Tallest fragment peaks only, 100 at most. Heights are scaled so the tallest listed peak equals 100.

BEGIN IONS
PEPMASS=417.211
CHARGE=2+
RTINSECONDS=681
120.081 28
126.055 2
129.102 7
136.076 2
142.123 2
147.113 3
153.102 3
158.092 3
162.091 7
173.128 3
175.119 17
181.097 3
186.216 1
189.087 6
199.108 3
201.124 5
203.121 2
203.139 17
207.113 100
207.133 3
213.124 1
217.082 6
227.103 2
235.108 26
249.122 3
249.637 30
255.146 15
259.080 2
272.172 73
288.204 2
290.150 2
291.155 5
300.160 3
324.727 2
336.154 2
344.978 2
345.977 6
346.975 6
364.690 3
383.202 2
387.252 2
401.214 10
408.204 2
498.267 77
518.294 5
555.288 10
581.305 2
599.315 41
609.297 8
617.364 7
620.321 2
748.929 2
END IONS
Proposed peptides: {"SFTPEPR": 0.98}
Modifications: none
Chemical formula: C37H56N10O12
Theoretical neutral mass: 832.4079 Da
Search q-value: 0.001
Source protein: Electron transfer flavoprotein small subunit (etfB1, Q188I4)
Order not fixed by the main ion series: S1-F2
Interpreted peaks: 120.081 [immonium F], 158.092 [y1-NH3], 175.119 [y1], 181.097 [internal TP-H2O], 199.108 [internal TP], 207.113 [a2], 227.103 [internal PE], 235.108 [b2], 249.122 [internal FT], 249.637 [y4++], 255.146 [y2-NH3], 272.172 [y2], 291.155 [y5-H2O++], 300.160 [y5++], 336.154 [b3], 364.690 [y6-H2O++], 383.202 [y3-H2O], 401.214 [y3], 408.204 [p-H2O++], 498.267 [y4], 581.305 [y5-H2O], 599.315 [y5]

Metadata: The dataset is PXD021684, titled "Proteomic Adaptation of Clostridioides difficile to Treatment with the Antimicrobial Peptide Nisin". Sample source (organism): Clostridioides difficile 630. Sonication lysis, membrane enrichment by ultracentrifugation with high-salt/carbonate washes, cytosolic supernatant; SDS-PAGE, lanes cut into slices, in-gel trypsin digestion; nanoLC C18 80 min gradient; cytosol on LTQ Orbitrap XL top5, membrane on Q Exactive top10. The sample: strain: 630Δerm; genotype: wild type; material: cells; medium: brain heart infusion; treatment: none (control, before nisin); time: 0 min; extract: membrane fraction; method: Q Exactive, top10 DDA. Digestion: trypsin. Peptides were fragmented with HCD.